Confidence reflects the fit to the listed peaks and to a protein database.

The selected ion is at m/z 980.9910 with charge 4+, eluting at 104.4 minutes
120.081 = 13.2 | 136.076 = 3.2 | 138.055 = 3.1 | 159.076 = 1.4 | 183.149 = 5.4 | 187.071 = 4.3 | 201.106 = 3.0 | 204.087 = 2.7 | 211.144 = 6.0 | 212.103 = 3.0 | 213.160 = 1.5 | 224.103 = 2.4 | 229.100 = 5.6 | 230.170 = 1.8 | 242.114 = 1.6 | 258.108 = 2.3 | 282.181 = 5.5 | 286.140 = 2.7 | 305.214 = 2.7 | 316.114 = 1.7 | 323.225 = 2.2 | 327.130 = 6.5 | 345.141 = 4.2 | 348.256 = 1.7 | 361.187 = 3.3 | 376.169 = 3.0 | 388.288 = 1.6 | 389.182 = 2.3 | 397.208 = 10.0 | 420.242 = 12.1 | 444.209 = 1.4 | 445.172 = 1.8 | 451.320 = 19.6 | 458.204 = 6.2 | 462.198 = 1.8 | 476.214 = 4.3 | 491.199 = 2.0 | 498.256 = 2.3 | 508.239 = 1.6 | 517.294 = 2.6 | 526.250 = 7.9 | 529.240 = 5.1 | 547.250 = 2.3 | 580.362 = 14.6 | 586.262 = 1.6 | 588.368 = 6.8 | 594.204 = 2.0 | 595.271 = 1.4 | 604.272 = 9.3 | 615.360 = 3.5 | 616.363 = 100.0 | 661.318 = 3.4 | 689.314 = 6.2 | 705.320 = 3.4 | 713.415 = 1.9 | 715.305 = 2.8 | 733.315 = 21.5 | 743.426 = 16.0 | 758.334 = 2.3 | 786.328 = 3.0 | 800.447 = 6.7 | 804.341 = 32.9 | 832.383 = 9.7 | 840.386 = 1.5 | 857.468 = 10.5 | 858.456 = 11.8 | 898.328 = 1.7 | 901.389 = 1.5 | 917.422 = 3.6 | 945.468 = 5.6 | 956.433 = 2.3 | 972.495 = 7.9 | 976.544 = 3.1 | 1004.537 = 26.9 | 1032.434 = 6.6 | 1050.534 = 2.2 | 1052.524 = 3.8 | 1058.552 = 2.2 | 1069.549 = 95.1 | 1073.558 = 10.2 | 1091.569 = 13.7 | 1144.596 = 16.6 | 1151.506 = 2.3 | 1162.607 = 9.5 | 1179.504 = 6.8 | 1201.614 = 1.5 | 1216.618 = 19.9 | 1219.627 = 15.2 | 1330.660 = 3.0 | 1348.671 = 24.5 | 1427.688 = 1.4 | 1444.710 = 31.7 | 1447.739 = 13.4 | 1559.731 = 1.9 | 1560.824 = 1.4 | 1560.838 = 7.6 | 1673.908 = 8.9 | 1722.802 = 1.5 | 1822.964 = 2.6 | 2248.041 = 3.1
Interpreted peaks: 120.081 imm(F); 136.076 imm(Y); 159.076 SA internal; 183.149 IP-CO internal; 187.071 GE internal; 201.106 PM-CO internal; 211.144 IP internal; 212.103 PN internal; 213.160 VL internal; 224.103 PSG-H2O internal; 229.100 PM internal; 242.114 PSG internal; 258.108 AGE internal; 282.181 PLA internal; 286.140 GEV internal; 305.214 tag ion; 316.114 ADE internal; 327.130 PND internal; 345.141 SAGE internal; 376.169 PMF internal; 389.182 PSGF internal; 397.208 PLAD internal; 420.242 b1; 451.320 y1; 476.214 PSGFS internal; 491.199 DPMF internal; 517.294 b2; 526.250 PLADE internal; 547.250 PSGFSA internal; 580.362 y2; 588.368 a3; 616.363 b3; 689.314 PLADEY internal; 713.415 b4; 743.426 y3; 800.447 b5; 857.468 b6; 858.456 y4; 917.422 y12-H2O++; 972.495 y5; 976.544 a7; 1004.537 b7; 1052.524 y6-NH3; 1069.549 y6; 1073.558 b8-H2O; 1091.569 b8; 1144.596 b9-H2O; 1162.607 b9; 1201.614 b10-H2O; 1216.618 y7; 1219.627 b10; 1330.660 b11-H2O; 1348.671 b11; 1427.688 y9-NH3; 1444.710 y9; 1447.739 b12; 1559.731 y10; 1560.824 b13; 1673.908 b14; 1722.802 y11; 2248.041 y16
Peptide matches:
1. [TMTpro]-DPVPSGFSAGEVLIPLADEYDPMFPNDYEK[TMTpro] (very strong)
Error: -0.4 ppm
From protein: Splicing factor 45 (Rbm17, Q6AY02)

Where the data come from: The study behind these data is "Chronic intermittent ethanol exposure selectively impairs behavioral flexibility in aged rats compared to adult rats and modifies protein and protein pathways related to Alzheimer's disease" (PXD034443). Taxonomy: Rattus norvegicus. Sample conditions: material: hippocampus; time: young adult (8 weeks old at start); tmt mix: ethanol gavage and water gavage rats; fraction: 18. Peptides were produced with trypsin as the protease. Recorded on Q Exactive HF.